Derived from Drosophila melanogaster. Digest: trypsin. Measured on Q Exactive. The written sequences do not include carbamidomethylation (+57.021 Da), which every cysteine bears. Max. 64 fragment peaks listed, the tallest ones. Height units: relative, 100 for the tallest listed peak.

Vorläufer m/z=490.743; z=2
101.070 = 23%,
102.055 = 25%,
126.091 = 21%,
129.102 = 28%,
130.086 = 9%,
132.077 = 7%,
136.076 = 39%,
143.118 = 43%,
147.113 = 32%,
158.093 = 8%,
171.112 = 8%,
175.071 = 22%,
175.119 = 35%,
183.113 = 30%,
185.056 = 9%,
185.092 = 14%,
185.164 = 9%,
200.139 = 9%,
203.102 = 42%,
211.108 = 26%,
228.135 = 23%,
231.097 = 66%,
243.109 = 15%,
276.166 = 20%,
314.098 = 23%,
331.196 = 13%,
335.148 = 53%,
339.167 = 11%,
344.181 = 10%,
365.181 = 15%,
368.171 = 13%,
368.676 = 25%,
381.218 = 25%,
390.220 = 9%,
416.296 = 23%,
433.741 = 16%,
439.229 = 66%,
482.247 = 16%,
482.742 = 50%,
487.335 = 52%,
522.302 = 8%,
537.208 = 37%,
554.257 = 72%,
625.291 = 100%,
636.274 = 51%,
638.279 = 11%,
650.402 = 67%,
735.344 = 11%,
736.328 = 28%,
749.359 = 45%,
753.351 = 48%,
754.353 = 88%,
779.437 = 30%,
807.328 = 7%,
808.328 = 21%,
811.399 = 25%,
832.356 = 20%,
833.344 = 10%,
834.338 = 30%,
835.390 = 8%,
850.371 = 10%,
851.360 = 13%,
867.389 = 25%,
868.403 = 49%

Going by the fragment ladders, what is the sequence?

For precursor m/z 490.743 and charge 2+: neutral mass 979.471 Da.

Start at 19.018 (water plus a proton) and follow the y series from the C-terminus:
y1 175.119: +156.101 = R
y2 276.166: +101.047 = T
y3 439.229: +163.063 = Y
y4 554.257: +115.028 = D
y5 625.291: +71.034 = A
y6 753.351: +128.060 = Q
y7 867.389: +114.038 = N
The last y ion falls 113.09 short of MH+, which corresponds to L/I

The sequence assigned to this spectrum is LNQADYTR, and its computed mass is 979.472 Da. The steps do not tell L from I, so the letters chosen there are not shown by the ladders.

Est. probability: 0.99
Identified fragments: 625.291 is y(5)+, 554.257 is y(4)+, 439.229 is y(3)+, 753.351 is y(6)+, 136.076 is Y immonium, 175.119 is y(1)+, 736.328 is y(6)-NH3+, 211.108 is b(2)-NH3+, 867.389 is y(7)+, 101.070 is Q immonium, 228.135 is b(2)+, 276.166 is y(2)+, 368.171 is y(6)-H2O++, 339.167 is b(3)-NH3+, 735.344 is y(6)-H2O+, 850.371 is y(7)-NH3+, 200.139 is a(2)+, 158.093 is y(1)-NH3+
Looks chimeric with: DSEYALRK/2 at m/z 491.25, with 147.113 is y(1)+, 416.296 is y(3)+, 487.335 is y(4)+, 650.402 is y(5)+, 779.437 is y(6)+, 835.390 is b(7)+